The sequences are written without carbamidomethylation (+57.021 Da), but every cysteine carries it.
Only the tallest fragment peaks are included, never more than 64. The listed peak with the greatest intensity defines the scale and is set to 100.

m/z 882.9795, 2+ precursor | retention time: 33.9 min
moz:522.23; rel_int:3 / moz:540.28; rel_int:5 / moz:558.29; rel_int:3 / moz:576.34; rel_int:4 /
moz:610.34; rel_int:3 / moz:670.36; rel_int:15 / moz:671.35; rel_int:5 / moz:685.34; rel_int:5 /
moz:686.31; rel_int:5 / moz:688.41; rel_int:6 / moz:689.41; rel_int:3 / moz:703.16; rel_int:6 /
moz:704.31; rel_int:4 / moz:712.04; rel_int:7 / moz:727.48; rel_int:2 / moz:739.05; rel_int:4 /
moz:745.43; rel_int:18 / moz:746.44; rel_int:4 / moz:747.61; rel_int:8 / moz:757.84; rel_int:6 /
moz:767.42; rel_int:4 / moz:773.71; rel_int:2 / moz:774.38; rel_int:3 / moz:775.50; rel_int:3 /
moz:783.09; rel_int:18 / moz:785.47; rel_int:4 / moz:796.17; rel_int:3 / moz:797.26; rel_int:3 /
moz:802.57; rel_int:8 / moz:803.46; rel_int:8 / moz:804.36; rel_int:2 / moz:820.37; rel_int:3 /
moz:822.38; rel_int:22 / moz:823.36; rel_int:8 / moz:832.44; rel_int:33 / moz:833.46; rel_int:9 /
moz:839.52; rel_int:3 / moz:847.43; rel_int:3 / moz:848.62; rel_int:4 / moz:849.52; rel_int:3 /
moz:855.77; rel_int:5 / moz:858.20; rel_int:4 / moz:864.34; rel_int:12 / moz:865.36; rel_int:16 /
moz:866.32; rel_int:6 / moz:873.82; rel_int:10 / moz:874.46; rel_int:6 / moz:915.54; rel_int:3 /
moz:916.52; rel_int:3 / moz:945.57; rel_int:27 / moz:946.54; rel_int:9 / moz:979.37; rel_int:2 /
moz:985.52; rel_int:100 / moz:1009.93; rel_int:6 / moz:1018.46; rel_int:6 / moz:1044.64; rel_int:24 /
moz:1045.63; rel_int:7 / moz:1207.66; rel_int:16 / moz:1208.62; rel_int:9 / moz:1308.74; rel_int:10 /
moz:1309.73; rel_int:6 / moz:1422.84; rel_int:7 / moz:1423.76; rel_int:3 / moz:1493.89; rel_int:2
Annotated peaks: y6+ = 688.41, y7+ = 745.43, y8+ = 832.44, y9+ = 945.57, y10+ = 1044.64, y11+ = 1207.66, y12+ = 1308.74, y13+ = 1422.84, y13++ = 712.04, y14+ = 1493.89, y14++ = 747.61, y15++ = 783.09, y16++ = 839.52, b6+ = 558.29, b8+ = 820.37, y6-H2O+ = 670.36, y7-H2O+ = 727.48, b6-H2O+ = 540.28, b8-NH3+ = 803.46, b9-H2O+ = 915.54, b9-NH3+ = 916.52, p-H2O++ = 873.82, y6+ iso1 = 689.41, y7+ iso1 = 746.44, b8-NH3+ iso1 = 804.36, y8+ iso1 = 833.46, y9+ iso1 = 946.54, y10+ iso1 = 1045.63, y11+ iso1 = 1208.62, y12+ iso1 = 1309.73, y13+ iso1 = 1423.76
ID: SIAANTYVISGPSTQKK
Estimated confidence: high
Modifications: none
Calculated mass: 1763.9418 Da
Matched intensity: 50%
From protein: Nascent polypeptide-associated complex subunit beta (CHLRE_03g213537v5, A8JBX6)
Measured neutral mass: 1763.944 Da
Stretches of unproven order: P12-K17

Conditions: The sample was obtained from Chlamydomonas reinhardtii. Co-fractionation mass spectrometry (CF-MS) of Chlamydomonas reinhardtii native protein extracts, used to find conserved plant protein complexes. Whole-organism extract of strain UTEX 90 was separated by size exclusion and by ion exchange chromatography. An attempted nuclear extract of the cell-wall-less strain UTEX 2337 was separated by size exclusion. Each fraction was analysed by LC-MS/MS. The sample: run type: fraction series; material: whole cells; fraction: 50. The digest was prepared with trypsin. These are CID spectra. Fragment m/z values are accurate only to about 0.5.